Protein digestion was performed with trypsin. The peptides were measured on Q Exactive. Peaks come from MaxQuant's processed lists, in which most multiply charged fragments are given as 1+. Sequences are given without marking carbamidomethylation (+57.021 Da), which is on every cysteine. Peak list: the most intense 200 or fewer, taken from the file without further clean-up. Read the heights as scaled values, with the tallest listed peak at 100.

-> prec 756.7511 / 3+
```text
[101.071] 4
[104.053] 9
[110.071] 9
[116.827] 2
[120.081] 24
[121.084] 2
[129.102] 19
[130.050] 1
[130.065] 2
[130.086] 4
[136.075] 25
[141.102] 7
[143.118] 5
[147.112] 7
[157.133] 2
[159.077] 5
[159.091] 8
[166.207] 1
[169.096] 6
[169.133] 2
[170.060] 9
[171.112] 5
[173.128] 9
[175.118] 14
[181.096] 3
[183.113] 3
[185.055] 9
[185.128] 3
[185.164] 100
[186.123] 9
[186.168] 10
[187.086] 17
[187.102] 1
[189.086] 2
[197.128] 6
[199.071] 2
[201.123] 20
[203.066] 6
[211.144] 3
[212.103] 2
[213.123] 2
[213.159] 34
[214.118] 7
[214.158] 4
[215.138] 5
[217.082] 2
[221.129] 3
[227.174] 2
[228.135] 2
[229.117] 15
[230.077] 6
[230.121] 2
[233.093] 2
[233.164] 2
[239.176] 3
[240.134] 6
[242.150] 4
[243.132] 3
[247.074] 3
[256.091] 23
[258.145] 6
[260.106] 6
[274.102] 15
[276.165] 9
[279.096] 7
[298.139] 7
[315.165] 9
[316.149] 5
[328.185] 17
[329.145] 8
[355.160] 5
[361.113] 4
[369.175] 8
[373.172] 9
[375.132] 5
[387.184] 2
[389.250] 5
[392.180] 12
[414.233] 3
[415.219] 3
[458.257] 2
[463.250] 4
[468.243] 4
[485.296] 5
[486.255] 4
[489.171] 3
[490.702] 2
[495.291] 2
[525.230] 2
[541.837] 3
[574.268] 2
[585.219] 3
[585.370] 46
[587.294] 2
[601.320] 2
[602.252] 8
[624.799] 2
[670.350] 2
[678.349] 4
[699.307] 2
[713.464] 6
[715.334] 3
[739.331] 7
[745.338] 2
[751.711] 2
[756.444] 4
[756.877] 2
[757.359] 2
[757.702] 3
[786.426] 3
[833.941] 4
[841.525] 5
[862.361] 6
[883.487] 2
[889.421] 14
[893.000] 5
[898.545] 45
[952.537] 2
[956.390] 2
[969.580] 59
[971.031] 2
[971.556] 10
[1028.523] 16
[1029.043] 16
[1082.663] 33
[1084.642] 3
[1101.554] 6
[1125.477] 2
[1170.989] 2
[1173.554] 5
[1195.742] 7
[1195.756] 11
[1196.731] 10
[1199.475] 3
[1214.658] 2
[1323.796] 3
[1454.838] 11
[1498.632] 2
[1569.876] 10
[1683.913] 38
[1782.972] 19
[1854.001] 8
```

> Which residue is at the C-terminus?
Arginine [R].

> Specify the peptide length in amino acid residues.
Length: 21 residues.

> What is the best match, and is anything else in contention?
VLDSAVNDMQLIAGQKPVITR
Probability correct: 0.99

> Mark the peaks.
a2 (185.16), y9 (969.58), y5 (585.37), y8 (898.55), y15 (1683.91), b2 (213.16), y10 (1082.66), internal DSA-H2O (256.09), internal LD-CO (201.12), y16 (1782.97), b3 (328.19), internal LD (229.12), internal DSA (274.10), y1 (175.12), y13 (1454.84), y11 (1195.76), y14 (1569.88), a2 iso1 (186.17), y3-H2O^2+ (186.12), internal DS-H2O (185.06), imm(M) (104.05), internal DSAV (373.17), y2 (276.17), y17 (1854.00), internal VND (329.15), internal VN (214.12), internal LDS-H2O (298.14), internal ND (230.08), internal PV (197.13), internal SAV-H2O (240.13), internal DS (203.07), internal MQ (260.11), y6 (713.46), internal SAV (258.15), internal IT (215.14), internal SA (159.08), internal AV (171.11), internal DMQ (375.13), internal AV-CO (143.12), y7 (841.53), y3 (389.25), internal LDS (316.15), y9^2+ (485.30), b5-H2O (468.24), imm(Q) (101.07), y15-NH3^2+ (833.94), b5 (486.26), internal QL (242.15), internal NDMQ (489.17), b4 (415.22), internal IA (185.13), y10^2+ (541.84), y12 (1323.80), internal DM (247.07), a5 (458.26), y18^2+ (971.03), internal LDSA (387.18), internal PV-CO (169.13), internal IA-CO (157.13), internal LD iso1 (230.12), y16-NH3^2+ (883.49), internal LI (227.17)